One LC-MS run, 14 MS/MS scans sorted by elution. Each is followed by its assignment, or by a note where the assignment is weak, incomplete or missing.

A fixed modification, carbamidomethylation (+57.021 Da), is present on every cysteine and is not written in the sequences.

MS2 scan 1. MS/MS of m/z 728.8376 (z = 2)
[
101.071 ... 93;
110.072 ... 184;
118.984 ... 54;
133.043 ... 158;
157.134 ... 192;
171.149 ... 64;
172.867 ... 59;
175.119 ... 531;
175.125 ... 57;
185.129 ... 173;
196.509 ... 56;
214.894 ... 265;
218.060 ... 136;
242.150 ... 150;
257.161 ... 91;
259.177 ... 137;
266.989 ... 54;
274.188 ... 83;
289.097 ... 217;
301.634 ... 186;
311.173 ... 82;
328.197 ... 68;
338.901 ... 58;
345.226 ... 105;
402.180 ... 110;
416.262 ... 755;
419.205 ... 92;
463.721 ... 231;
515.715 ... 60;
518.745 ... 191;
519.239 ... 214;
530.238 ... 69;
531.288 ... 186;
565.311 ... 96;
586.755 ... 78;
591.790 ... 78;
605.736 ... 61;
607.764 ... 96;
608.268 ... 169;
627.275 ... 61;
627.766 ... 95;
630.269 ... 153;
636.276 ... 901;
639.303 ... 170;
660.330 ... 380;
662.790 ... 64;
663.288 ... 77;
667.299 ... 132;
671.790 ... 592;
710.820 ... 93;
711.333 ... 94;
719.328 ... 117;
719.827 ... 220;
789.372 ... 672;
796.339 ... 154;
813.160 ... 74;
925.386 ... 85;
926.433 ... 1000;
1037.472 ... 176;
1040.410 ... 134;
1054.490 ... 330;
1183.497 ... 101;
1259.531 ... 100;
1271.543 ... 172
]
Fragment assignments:
175.119: y1 +R
274.188: y2 +V
345.226: y3 +A
416.262: y4 +A
531.288: y5 +D
660.330: y6 +E
789.372: y7 +E
926.433: y8 +H
463.721: y8(2+)
1054.490: y9 +Q
607.764: y10(2+) +C
1271.543: y11 +G
636.276: y11(2+)
671.790: y12(2+) +A
185.129: b2 +LA
242.150: b3 +G
402.180: b4 +C
530.238: b5 +Q
667.299: b6 +H
796.339: b7 +E
925.386: b8 +E
1040.410: b9 +D
257.161: y2-NH3
328.197: y3-NH3
1037.472: y9-NH3
518.745: y9-H2O(2+)
519.239: y9-NH3(2+)
627.275: y11-H2O(2+)
627.766: y11-NH3(2+)
662.790: y12-H2O(2+)
663.288: y12-NH3(2+)
157.134: a2
639.303: a6
719.328: precursor-H2O(2+)
719.827: precursor-NH3(2+)
218.060: internal GC
289.097: internal CQ
101.071: imm Q
110.072: imm H
133.043: imm C(cam)
608.268: y10(2+) M+1
Peptide call: LAGCQHEEDAAVR isolated at M+1
Confidence: confident, 99%
Matched intensity: 82% | Neutral mass: 1455.661 Da (M+1 peak)

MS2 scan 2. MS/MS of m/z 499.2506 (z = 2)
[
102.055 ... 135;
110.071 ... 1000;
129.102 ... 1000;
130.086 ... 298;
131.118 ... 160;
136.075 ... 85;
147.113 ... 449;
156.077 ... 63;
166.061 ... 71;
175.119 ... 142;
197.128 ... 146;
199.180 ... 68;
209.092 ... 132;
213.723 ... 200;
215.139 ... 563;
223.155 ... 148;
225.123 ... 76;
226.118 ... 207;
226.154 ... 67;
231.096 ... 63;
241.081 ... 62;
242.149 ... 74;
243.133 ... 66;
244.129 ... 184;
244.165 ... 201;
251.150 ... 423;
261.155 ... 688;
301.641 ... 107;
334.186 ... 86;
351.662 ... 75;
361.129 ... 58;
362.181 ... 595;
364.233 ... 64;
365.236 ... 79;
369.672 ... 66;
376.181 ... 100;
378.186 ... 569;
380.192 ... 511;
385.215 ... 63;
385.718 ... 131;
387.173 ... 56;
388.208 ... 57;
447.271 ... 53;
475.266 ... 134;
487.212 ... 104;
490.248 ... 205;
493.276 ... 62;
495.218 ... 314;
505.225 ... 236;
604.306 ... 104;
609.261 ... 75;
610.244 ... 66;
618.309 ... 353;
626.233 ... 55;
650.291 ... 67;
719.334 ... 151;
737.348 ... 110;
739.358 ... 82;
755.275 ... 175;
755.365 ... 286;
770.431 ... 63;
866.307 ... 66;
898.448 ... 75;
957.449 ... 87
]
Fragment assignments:
147.113: y1 +K
261.155: y2 +N
376.181: y3 +N[Deamidated]
505.225: y4 +E
618.309: y5 +L
755.365: y6 +H
378.186: y6(2+)
243.133: b2 +EI
380.192: b3 +H
493.276: b4 +L
737.348: b6 +EN[Deamidated]
129.102: y1-H2O
130.086: y1-NH3
244.129: y2-NH3
487.212: y4-H2O
369.672: y6-NH3(2+)
225.123: b2-H2O
362.181: b3-H2O
475.266: b4-H2O
604.306: b5-H2O
719.334: b6-H2O
102.055: a1
215.139: a2
490.248: precursor-H2O(2+)
223.155: internal IH-CO
251.150: internal IH
364.233: internal IHL
495.218: internal HLEN[Deamidated]
110.071: imm H
Peptide call: EIHLEN[Deamidated]NK
Confidence: confident, 99%
Error: -1.0 ppm | Matched intensity: 73% | Neutral mass: 996.487 Da

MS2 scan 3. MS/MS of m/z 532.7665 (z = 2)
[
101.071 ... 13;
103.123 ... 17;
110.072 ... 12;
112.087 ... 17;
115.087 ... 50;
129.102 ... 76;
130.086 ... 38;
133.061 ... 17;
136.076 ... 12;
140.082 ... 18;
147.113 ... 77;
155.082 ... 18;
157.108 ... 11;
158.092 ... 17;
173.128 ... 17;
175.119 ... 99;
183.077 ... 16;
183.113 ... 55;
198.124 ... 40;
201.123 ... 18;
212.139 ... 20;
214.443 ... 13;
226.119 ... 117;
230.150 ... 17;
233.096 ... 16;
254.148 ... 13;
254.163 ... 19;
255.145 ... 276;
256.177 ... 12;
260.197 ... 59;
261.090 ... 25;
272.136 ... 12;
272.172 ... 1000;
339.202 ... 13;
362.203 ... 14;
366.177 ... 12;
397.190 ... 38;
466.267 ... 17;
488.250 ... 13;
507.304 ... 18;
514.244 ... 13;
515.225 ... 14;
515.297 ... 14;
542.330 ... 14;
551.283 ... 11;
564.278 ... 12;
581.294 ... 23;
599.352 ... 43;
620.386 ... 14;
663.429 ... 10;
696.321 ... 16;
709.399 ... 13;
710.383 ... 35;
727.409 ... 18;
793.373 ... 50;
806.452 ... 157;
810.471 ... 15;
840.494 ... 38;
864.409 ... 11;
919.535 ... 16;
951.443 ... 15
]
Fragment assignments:
147.113: y1 +K
466.267: y4 +GYV
581.294: y5 +N[Deamidated]
696.321: y6 +D
793.373: y7 +P
397.190: y7(2+)
864.409: y8 +A
951.443: y9 +S
201.123: b2 +LS
129.102: y1-H2O
130.086: y1-NH3
183.113: b2-H2O
254.148: b3-H2O
173.128: a2
136.076: imm Y
Peptide call: LSAPDN[Deamidated]GYVK
Confidence: fairly confident, 90%
Error: -0.1 ppm | Matched intensity: 16% | Neutral mass: 1063.518 Da

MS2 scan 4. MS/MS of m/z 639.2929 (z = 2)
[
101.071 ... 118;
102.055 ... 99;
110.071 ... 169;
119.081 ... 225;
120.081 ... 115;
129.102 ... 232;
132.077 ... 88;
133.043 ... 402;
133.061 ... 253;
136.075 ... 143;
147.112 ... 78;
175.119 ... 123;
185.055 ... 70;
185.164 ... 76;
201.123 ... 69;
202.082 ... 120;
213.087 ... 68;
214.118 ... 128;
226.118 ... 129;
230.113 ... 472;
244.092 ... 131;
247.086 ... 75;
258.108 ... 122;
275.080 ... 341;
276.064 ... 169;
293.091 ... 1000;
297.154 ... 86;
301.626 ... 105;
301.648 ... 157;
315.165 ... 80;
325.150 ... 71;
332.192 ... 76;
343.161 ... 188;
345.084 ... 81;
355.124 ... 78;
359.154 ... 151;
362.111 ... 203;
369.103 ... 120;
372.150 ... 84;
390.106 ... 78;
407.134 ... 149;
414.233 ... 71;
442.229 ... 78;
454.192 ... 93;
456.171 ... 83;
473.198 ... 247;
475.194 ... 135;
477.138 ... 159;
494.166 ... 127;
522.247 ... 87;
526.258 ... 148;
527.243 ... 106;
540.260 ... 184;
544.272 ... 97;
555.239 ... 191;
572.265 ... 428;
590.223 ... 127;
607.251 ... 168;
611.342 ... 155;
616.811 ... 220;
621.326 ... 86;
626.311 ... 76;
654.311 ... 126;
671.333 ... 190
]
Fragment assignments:
133.061: y1 +N
293.091: y2 +C
407.134: y3 +N
494.166: y4 +S
607.251: y5 +L
230.113: b2 +TQ
359.154: b3 +E
473.198: b4 +N
572.265: b5 +V
671.333: b6 +V
275.080: y2-H2O
276.064: y2-NH3
390.106: y3-NH3
477.138: y4-NH3
590.223: y5-NH3
213.087: b2-NH3
456.171: b4-NH3
555.239: b5-NH3
654.311: b6-NH3
544.272: a5
201.123: internal LS
202.082: internal SN
214.118: internal NV
244.092: internal EN
258.108: internal QE
297.154: internal LSN-H2O
315.165: internal LSN
325.150: internal ENV-H2O
343.161: internal ENV
362.111: internal SNC
372.150: internal QEN
414.233: internal VLSN
442.229: internal ENVV
475.194: internal LSNC
101.071: imm Q
102.055: imm E
133.043: imm C(cam)
Peptide call: TQENVVLSNCN
Confidence: confident, 99%
Error: -0.4 ppm | Matched intensity: 67% | Neutral mass: 1276.571 Da | Termini: one end was not made by the enzyme

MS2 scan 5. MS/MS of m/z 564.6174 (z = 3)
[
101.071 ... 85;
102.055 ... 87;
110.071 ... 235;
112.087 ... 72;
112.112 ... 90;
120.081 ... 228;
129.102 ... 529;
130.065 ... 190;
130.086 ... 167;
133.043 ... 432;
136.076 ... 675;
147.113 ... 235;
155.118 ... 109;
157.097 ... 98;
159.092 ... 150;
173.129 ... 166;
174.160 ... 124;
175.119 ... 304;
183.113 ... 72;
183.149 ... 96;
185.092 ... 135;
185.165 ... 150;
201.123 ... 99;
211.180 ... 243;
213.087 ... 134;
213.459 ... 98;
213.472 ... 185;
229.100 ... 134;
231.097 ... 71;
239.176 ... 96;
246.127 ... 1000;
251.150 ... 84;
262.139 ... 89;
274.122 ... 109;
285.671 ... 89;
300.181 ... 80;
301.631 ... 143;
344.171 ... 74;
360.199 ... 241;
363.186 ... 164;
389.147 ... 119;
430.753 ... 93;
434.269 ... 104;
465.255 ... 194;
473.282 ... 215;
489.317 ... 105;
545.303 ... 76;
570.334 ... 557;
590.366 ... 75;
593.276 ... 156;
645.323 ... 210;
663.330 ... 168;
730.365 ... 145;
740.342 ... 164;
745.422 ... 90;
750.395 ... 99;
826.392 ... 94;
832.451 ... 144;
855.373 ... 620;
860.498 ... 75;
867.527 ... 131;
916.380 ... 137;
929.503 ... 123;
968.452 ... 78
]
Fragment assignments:
175.119: y1 +R
360.199: y3 +AN
473.282: y4 +I
570.334: y5 +P
285.671: y5(2+)
730.365: y6 +C
239.176: b2 +[Delta:H(2)C(2)]-VI
489.317: b4 +LH
590.366: b5 +T
750.395: b6 +C
211.180: a2
110.071: imm H
112.087: imm R-NH3
133.043: imm C(cam)
Peptide call: [Delta:H(2)C(2)]-VILHTCPDCPIANR
Confidence: fairly confident, 85%
Competing matches: another sequence or form (doubtful, 15%)
Error: +1.2 ppm | Matched intensity: 25% | Neutral mass: 1690.830 Da

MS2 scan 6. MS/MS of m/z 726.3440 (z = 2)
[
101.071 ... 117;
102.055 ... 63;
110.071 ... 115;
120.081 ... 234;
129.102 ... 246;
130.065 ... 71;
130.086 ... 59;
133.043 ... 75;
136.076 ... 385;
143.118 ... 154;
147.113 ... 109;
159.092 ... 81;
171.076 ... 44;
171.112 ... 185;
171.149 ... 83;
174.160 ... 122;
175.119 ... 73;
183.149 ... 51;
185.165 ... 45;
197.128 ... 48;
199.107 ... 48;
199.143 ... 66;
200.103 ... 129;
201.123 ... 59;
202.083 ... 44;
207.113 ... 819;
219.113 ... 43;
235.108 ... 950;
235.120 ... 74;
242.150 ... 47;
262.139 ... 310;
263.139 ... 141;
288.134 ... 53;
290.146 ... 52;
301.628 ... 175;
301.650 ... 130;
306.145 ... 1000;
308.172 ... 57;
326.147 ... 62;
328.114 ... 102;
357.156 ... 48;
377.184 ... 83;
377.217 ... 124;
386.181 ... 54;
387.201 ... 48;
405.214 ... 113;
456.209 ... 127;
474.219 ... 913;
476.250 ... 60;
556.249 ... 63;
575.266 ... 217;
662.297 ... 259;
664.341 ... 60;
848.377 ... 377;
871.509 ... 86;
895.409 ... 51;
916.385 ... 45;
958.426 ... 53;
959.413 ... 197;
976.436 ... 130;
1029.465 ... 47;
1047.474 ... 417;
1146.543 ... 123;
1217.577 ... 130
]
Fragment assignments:
147.113: y1 +K
262.139: y2 +D
474.219: y4 +PD
575.266: y5 +T
662.297: y6 +S
848.377: y7 +W
976.436: y8 +Q
1047.474: y9 +A
1146.543: y10 +V
1217.577: y11 +A
235.108: b2 +SF
306.145: b3 +A
405.214: b4 +V
476.250: b5 +A
129.102: y1-H2O
130.086: y1-NH3
456.209: y4-H2O
958.426: y8-H2O
959.413: y8-NH3
1029.465: y9-H2O
288.134: b3-H2O
387.201: b4-H2O
207.113: a2
377.217: a4
143.118: internal AV-CO
171.112: internal AV
199.107: internal TP
200.103: internal AQ
219.113: internal FA
242.150: internal AVA
328.114: internal PDD
386.181: internal AQW
101.071: imm Q
120.081: imm F
159.092: imm W
Peptide call: SFAVAQWSTPDDK
Confidence: leaning, 75%
Competing matches: another sequence or form (doubtful, 25%)
Neutral mass: 1450.673 Da

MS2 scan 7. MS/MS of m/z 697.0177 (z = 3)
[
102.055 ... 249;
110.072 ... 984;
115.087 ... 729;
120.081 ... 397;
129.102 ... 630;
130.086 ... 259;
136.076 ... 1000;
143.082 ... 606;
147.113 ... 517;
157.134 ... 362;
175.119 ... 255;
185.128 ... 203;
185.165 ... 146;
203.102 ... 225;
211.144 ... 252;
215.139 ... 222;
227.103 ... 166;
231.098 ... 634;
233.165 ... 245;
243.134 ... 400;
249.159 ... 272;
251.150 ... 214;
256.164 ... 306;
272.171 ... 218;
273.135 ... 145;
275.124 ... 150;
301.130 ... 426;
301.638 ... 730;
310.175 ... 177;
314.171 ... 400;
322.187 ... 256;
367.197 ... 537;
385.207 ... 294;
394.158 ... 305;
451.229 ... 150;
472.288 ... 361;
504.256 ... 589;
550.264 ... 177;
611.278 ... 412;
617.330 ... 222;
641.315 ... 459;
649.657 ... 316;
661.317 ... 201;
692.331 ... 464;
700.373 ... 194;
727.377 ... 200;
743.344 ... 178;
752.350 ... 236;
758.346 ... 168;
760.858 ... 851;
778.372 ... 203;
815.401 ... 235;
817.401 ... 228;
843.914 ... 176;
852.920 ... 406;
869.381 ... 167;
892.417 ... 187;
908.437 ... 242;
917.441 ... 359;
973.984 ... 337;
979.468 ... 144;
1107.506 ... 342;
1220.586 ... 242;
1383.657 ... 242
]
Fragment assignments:
147.113: y1 +K
310.175: y2 +Y
367.197: y3 +G
504.256: y4 +H
641.315: y5 +H
778.372: y6 +H
892.417: y7 +N
1107.506: y9 +NT
1220.586: y10 +I
1383.657: y11 +Y
692.331: y11(2+)
760.858: y12(2+) +H
817.401: y13(2+) +L
852.920: y14(2+) +A
917.441: y15(2+) +E
973.984: y16(2+) +L
649.657: y16(3+)
143.082: b2 +AA
256.164: b3 +L
385.207: b4 +E
129.102: y1-H2O
130.086: y1-NH3
752.350: y12-NH3(2+)
843.914: y14-H2O(2+)
908.437: y15-H2O(2+)
115.087: a2
157.134: internal AL-CO
185.128: internal AL
215.139: internal LE-CO
243.134: internal LE
251.150: internal LH
273.135: internal HY-CO
275.124: internal HH
301.130: internal HY
314.171: internal ALE
322.187: internal ALH
451.229: internal EALH
102.055: imm E
110.072: imm H
136.076: imm Y
Peptide call: AALEALHYINTNHHHGYK
Confidence: confident, 99%
Error: +1.1 ppm | Matched intensity: 70% | Neutral mass: 2088.031 Da | Termini: one end was not made by the enzyme

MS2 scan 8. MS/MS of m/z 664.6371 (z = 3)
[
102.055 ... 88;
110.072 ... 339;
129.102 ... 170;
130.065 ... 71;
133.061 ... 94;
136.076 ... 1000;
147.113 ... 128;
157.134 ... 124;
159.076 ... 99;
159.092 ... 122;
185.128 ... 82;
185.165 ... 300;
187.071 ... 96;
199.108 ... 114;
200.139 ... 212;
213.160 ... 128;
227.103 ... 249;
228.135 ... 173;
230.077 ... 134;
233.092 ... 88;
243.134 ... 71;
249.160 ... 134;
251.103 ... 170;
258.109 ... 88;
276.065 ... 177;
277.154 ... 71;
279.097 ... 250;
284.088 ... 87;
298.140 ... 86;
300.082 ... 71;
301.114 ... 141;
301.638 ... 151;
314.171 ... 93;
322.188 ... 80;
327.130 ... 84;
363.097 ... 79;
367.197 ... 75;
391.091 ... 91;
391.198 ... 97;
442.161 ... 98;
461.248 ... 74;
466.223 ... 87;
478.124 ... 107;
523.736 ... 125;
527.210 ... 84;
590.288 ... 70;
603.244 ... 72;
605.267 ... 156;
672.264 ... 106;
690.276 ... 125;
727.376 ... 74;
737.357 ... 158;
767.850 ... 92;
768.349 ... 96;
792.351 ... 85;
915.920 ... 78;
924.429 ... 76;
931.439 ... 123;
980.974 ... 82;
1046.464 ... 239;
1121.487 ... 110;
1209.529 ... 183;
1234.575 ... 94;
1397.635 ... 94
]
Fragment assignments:
461.248: y4
590.288: y5 +E
737.357: y6 +F
931.439: y8 +GH
466.223: y8(2+)
1046.464: y9 +N[Deamidated]
523.736: y9(2+)
1209.529: y10 +Y
605.267: y10(2+)
279.097: b2 +YD
442.161: b3 +Y
251.103: a2
391.198: internal YLN
102.055: imm E
110.072: imm H
136.076: imm Y
Peptide call: YDYLNIYN[Deamidated]GHFETGQR isolated at M+1
Confidence: leaning, 75%
Competing matches: another sequence or form (doubtful, 25%)
Neutral mass: 1990.889 Da (M+1 peak)

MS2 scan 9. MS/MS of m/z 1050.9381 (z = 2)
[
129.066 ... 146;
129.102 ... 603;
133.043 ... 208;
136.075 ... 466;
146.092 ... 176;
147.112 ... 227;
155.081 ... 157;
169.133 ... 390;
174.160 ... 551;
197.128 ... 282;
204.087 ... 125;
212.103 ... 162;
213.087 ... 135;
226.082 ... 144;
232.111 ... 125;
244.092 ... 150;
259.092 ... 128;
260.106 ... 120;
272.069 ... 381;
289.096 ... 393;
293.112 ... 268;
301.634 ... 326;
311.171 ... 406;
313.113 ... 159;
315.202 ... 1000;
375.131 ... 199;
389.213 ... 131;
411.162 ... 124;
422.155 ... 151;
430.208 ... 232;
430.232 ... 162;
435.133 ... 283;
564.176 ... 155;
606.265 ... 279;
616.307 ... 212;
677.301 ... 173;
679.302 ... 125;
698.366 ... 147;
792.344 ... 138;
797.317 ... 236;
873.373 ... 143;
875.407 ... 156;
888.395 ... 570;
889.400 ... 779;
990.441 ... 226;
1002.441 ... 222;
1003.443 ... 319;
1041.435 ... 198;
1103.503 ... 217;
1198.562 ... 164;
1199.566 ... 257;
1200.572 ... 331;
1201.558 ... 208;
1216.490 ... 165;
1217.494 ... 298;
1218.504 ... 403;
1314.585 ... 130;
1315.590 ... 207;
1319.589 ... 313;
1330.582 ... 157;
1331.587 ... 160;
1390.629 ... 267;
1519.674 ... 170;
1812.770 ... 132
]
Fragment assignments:
147.112: y1 +K
315.202: y3 +PA
430.232: y4 +D
616.307: y5 +W
875.407: y7 +CV
990.441: y8 +D
1319.589: y11 +TDI
1390.629: y12 +A
1519.674: y13 +E
289.096: b2 +QC
129.102: y1-H2O
272.069: b2-NH3
435.133: b3-NH3
564.176: b4-NH3
1041.435: precursor-H2O(2+)
375.131: internal DCV
422.155: internal YEE
133.043: imm C(cam)
136.075: imm Y
Peptide call: QCYEEATDIDCVWDPAK isolated at M+1
Confidence: confident, 99%
Matched intensity: 36% | Neutral mass: 2099.862 Da (M+1 peak)

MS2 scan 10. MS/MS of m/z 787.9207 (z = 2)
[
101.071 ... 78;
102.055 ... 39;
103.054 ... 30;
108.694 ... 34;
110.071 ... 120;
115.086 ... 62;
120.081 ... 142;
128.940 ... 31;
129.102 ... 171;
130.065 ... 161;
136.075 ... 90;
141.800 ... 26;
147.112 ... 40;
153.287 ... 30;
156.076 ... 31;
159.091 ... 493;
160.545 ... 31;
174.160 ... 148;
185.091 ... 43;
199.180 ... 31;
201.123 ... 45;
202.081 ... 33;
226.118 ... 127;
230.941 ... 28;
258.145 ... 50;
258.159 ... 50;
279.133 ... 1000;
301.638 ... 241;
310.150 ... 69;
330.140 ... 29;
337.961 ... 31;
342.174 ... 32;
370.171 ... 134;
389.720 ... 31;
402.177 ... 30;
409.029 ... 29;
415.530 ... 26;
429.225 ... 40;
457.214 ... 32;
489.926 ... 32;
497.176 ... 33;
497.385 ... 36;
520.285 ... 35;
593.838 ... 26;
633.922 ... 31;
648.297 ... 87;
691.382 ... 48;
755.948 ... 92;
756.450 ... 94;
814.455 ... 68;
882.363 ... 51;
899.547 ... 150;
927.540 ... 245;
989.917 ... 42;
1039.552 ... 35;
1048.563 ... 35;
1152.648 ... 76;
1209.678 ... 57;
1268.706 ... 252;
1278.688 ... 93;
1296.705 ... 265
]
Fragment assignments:
279.133: y2 +PY
648.297: y6
258.145: b3 +GLS
814.455: b8
927.540: b9 +L
1152.648: b11 +PQ
1209.678: b12 +G
1296.705: b13 +S
1278.688: b13-H2O
899.547: a9
1268.706: a13
370.171: internal PQGS
101.071: imm Q
120.081: imm F
136.075: imm Y
Peptide call: GLSPFRGVLPQGSPY
Confidence: leaning, 80%
Competing matches: another sequence or form (doubtful, 20%)
Neutral mass: 1573.827 Da

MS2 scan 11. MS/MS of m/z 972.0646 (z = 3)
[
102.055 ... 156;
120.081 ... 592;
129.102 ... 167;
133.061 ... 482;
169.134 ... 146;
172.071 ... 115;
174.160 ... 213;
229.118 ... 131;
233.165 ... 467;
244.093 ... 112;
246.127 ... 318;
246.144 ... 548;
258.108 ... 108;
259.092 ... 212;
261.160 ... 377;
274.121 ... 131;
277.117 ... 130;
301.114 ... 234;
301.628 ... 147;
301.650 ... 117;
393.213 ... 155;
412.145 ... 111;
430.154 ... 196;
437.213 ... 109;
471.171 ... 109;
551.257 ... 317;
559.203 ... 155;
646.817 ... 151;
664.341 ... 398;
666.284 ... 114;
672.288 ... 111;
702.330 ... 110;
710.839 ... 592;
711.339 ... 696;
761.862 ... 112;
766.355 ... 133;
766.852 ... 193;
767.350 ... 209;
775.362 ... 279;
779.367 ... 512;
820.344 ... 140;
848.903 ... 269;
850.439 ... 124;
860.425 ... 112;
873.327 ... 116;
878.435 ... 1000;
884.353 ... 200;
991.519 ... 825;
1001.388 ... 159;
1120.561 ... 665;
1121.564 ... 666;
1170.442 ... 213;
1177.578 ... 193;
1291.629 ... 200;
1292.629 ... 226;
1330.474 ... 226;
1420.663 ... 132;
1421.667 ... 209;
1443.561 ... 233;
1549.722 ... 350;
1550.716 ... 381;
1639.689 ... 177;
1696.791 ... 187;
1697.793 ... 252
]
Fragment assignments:
884.353: y7
1170.442: y10 +GND
1330.474: y11 +C
1443.561: y12 +L
1639.689: y14 +PV
820.344: y14(2+)
274.121: b2 +CI
246.127: a2
102.055: imm E
120.081: imm F
Peptide call: CIPEEDCLEQPVLCGNDFECESGR isolated at M+1
Confidence: fairly confident, 90%
Matched intensity: 14% | Neutral mass: 2913.172 Da (M+1 peak)

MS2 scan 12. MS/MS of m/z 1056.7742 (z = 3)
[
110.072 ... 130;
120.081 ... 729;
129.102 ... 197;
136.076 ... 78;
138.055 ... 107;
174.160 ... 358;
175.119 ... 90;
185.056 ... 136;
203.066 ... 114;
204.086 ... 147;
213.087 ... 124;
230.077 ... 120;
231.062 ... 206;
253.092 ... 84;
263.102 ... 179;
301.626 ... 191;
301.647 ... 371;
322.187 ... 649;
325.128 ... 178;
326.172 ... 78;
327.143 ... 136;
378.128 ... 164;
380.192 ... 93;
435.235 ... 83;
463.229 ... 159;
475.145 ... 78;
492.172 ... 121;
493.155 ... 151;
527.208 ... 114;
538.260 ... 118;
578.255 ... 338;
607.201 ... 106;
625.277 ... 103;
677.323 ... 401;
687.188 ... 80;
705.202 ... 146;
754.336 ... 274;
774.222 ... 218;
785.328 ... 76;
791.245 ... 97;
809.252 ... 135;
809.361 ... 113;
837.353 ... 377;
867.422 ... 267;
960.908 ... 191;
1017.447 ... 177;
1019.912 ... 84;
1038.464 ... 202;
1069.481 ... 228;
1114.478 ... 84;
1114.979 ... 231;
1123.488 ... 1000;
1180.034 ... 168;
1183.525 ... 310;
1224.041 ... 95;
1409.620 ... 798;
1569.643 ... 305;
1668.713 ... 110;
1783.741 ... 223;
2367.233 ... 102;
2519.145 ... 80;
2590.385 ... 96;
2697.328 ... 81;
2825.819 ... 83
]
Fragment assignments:
175.119: y1 +R
322.187: y2 +F
538.260: y4 +TD
754.336: y6 +SE
867.422: y7 +I
1069.481: y9 +SD
1183.525: y10 +N
1409.620: y12 +PE
1569.643: y13 +C
785.328: y13(2+)
1668.713: y14 +V
1783.741: y15 +D
960.908: y16(2+) +H
1017.447: y17(2+) +I
1123.488: y19(2+) +PD
1180.034: y20(2+) +I
231.062: b2 +DD
378.128: b3 +F
493.155: b4 +D
607.201: b5 +N
809.252: b7 +DS
1114.478: y19-H2O(2+)
1114.979: y19-NH3(2+)
475.145: b4-H2O
705.202: b6-NH3
791.245: b7-H2O
203.066: a2
213.087: internal PD
230.077: internal DN
253.092: internal HD
263.102: internal DF
326.172: internal IPD
463.229: internal PDIH
492.172: internal DFDN
578.255: internal PDIHD
677.323: internal PDIHDV
110.072: imm H
120.081: imm F
Peptide call: DDFDNDSIPDIHDVCPENSDISETDFR isolated at M+1
Confidence: confident, 99%
Matched intensity: 70% | Neutral mass: 3167.301 Da (M+1 peak)

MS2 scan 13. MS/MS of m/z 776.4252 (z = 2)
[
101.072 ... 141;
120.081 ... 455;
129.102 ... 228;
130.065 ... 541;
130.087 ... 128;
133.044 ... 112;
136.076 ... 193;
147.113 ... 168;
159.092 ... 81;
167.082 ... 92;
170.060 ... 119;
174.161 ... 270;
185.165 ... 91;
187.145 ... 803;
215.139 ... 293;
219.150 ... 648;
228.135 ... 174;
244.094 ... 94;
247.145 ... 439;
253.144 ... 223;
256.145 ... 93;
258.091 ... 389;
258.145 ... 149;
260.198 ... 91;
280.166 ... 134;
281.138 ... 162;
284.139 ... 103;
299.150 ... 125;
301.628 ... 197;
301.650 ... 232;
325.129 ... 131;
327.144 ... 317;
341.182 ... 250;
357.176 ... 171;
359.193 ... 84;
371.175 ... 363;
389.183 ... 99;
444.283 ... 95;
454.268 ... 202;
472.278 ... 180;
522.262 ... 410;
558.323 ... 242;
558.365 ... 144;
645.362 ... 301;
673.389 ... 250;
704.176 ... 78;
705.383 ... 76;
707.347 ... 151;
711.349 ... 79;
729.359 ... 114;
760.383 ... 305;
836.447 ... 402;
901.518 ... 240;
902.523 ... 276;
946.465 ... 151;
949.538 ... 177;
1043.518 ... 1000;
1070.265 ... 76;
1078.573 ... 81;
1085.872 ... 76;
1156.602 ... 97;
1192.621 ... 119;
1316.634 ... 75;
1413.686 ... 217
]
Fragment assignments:
147.113: y1 +K
260.198: y2 +L
558.365: y5 +GQI
673.389: y6 +N[Deamidated]
836.447: y7 +Y
949.538: y8 +L
1078.573: y9 +E
1192.621: y10 +N
247.145: b2 +FV
129.102: y1-H2O
130.087: y1-NH3
219.150: a2
357.176: internal LNE
101.072: imm Q
120.081: imm F
136.076: imm Y
Peptide call: FVLNELYN[Deamidated]GQILK
Confidence: confident, 99%
Error: +0.9 ppm | Matched intensity: 27% | Neutral mass: 1550.836 Da

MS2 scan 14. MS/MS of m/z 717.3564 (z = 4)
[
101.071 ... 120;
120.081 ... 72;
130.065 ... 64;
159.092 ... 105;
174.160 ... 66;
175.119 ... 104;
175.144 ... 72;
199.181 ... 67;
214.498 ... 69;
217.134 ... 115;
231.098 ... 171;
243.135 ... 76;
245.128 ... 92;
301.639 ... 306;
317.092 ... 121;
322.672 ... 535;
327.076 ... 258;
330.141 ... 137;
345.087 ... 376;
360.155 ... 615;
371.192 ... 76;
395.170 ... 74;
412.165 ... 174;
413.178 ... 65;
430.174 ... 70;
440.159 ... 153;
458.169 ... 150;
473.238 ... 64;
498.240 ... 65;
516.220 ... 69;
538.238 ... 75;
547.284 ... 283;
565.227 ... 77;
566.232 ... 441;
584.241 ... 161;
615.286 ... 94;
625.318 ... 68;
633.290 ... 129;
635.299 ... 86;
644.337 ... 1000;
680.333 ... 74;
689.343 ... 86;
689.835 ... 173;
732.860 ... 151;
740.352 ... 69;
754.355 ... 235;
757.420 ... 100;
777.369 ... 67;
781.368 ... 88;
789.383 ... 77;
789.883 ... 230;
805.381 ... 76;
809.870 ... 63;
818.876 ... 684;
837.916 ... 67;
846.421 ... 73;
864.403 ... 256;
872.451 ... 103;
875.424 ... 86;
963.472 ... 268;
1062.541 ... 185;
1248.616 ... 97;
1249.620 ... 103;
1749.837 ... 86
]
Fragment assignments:
175.119: y1 +R
547.284: y5
644.337: y6 +P
322.672: y6(2+)
757.420: y7 +L
872.451: y8 +D
243.135: b2 +LE
371.192: b3 +Q
633.290: b10(2+)
689.835: b11(2+) +L
754.355: b12(2+) +E
818.876: b13(2+) +E
1749.837: b14 +I
875.424: b14(2+)
473.238: y4-NH3
809.870: b13-H2O(2+)
360.155: internal PFD
101.071: imm Q
120.081: imm F
Peptide call: LEQIFMHHNDLEEIPFDLPGSVER isolated at M+1
Confidence: confident, 99%
Matched intensity: 44% | Neutral mass: 2865.396 Da (M+1 peak)

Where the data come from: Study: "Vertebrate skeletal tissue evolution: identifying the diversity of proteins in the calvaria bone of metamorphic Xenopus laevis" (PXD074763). Sample origin: Xenopus laevis. Sample conditions: material: calvaria bone (frontoparietal); time: stage NF60 (metamorphic tadpole). Digestion was done with trypsin. These are HCD spectra acquired on Q Exactive HF-X.